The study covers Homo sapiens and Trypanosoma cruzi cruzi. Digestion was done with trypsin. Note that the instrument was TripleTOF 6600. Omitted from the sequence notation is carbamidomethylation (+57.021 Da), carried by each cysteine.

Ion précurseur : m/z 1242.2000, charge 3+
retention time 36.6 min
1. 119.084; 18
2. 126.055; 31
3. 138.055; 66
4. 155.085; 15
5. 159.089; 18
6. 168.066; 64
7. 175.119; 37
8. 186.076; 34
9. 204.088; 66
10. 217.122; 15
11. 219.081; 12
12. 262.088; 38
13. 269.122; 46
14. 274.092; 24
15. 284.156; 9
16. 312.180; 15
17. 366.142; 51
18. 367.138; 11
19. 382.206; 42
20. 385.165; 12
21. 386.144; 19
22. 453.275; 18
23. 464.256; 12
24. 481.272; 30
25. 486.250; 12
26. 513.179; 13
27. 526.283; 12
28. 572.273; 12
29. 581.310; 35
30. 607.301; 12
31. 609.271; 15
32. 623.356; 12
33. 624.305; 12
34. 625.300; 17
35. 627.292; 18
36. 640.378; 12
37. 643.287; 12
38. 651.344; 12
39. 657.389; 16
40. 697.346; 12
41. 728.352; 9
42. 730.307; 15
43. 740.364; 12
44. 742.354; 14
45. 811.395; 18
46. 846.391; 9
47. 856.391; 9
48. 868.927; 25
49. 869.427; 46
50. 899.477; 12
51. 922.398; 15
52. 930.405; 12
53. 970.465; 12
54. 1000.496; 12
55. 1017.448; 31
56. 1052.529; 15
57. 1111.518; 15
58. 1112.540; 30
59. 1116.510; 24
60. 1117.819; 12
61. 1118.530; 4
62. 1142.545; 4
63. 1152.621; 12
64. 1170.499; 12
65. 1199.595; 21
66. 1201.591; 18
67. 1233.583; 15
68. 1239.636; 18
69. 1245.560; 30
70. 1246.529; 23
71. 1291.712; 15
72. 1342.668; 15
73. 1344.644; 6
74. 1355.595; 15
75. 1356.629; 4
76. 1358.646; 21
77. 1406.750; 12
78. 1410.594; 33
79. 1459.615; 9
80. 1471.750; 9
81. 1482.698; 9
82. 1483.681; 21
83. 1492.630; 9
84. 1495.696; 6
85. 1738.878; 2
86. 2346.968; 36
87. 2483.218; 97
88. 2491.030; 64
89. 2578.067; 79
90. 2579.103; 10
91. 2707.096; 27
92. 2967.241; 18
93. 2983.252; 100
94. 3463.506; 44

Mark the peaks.
2983.252 -> y25, 2578.067 -> y22, 2491.030 -> y21, 3463.506 -> y30, 262.088 -> b2, 175.119 -> y1, 2346.968 -> y19, 1410.594 -> y24^2, 1017.448 -> y8, 1245.560 -> y10, 2707.096 -> y23, 1116.510 -> y9, 1358.646 -> y11, 312.180 -> y2, 730.307 -> y5, 922.398 -> y15^2, 742.354 -> b7, 513.179 -> b5-NH3, 643.287 -> b6, 930.405 -> y7, 1000.496 -> b9-H2O, 1495.696 -> y12

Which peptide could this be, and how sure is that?
TCPGNLVYLESGSPCMDTCSHLEVSSLCEEHR
Confidence in the match: 0.99
Other contenders: none close

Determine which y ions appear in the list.
y1, y2, y5, y7, y8, y9, y10, y11, y12, y15, y19, y21, y22, y23, y24, y25 and y30.

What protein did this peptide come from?
Mucin-2 (MUC2, Q02817, Homo sapiens), residues 294 to 325.

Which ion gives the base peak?
m/z 2983.252, ion y25, the last 25 residues (YLESGSPCMDTCSHLEVSSLCEEHR), charge 1+.